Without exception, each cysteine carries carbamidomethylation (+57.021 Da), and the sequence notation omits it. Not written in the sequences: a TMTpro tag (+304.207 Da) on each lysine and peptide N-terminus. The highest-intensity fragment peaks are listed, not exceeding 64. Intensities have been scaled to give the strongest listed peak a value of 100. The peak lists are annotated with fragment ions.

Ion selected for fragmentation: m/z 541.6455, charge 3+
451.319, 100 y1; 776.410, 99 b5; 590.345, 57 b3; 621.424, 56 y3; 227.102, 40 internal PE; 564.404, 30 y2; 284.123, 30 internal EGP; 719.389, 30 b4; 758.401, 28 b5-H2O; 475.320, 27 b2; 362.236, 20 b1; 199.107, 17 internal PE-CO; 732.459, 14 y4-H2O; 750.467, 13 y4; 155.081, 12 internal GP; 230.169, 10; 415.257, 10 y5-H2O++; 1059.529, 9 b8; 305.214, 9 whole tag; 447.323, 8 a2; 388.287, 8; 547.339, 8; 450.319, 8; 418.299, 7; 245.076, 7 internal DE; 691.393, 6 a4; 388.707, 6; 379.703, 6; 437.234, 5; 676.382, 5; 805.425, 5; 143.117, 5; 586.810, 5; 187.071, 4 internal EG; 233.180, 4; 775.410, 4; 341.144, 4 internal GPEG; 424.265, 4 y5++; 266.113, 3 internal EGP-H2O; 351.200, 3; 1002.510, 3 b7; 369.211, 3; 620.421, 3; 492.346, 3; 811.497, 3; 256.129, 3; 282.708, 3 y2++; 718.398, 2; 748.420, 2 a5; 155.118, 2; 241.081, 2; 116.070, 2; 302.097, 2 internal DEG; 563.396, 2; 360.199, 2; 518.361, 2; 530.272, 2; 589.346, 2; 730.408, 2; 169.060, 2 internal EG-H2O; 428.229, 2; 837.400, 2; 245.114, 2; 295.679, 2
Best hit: GIDEGPEGLK (99%)
Modified residues: only the fixed ones | Formula: C59[13C]14H121N13[15N]4O23 | Calculated monoisotopic mass: 1621.9172 Da | Precursor error: -1.6 ppm | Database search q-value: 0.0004 | From protein: Glycerol-3-phosphate dehydrogenase 1-like protein (GPD1L, Q8N335) | Residues: 123-132 | Organism: Homo sapiens | Measured neutral mass: 1621.915 Da | Order not fixed by the main ion series: none

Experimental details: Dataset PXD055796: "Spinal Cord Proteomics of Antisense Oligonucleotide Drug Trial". Taxon: Homo sapiens. Sample conditions: run type: fraction series; material: spinal cord tissue; extract: high-pH reversed-phase peptide fraction; fraction: 57. Protease: trypsin. Precursors were fragmented using HCD; instrument: Orbitrap Astral.